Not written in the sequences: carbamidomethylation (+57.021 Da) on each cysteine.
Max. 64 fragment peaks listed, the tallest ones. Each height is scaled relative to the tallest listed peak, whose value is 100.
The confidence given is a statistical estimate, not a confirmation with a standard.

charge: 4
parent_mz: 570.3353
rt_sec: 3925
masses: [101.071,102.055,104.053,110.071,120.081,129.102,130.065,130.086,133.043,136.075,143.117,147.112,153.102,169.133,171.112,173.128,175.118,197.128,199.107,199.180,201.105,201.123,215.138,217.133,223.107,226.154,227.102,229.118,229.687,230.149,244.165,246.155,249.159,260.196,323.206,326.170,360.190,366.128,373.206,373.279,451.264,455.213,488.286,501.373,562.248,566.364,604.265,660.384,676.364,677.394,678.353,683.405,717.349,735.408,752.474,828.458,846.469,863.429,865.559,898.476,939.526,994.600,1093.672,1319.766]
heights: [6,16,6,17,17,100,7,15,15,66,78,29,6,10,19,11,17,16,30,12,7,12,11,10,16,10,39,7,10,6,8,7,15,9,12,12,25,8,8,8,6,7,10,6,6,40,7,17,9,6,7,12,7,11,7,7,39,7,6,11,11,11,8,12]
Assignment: GISTKPVYIPEVELNHKLIK, almost certain, 99%
Modified residues: none
Formula: C106H176N26O29
Theoretical neutral mass: 2277.3097 Da
Precursor error: +1.1 ppm
Share of listed intensity explained: 55%
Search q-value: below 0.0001
From protein: E3 ubiquitin/ISG15 ligase TRIM25 (TRIM25, Q14258)
Order taken from the database: G1-I2, S3-V7, P10-E11, N15-H16
Explained peaks: 102.055 = immonium E, 110.071 = immonium H, 129.102 = y1-H2O, 130.086 = y1-NH3, 136.075 = immonium Y, 143.117 = a2, 147.112 = y1, 153.102 = b2-H2O, 171.112 = b2, 230.149 = a3, 260.196 = y2, 326.170 = internal-PEV, 360.190 = internal-PVY, 373.279 = y3, 455.213 = internal-PEVE, 488.286 = internal-KPVY, 501.373 = y4, 660.384 = y11++, 683.405 = b7, 752.474 = y6, 828.458 = b8-H2O, 846.469 = b8, 865.559 = y7, 994.600 = y8, 1093.672 = y9, 1319.766 = y11

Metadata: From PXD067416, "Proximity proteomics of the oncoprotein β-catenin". The sample was sourced from Homo sapiens. Recorded for this sample: strain: HEK293T; material: cells, streptavidin pull-down of biotinylated proteins; treatment: biotin; dose: 500 µM biotin; time: 3 h biotin labelling; medium: DMEM with 10% fetal bovine serum. enzyme=trypsin. Run on LTQ Orbitrap Velos, fragmented with HCD.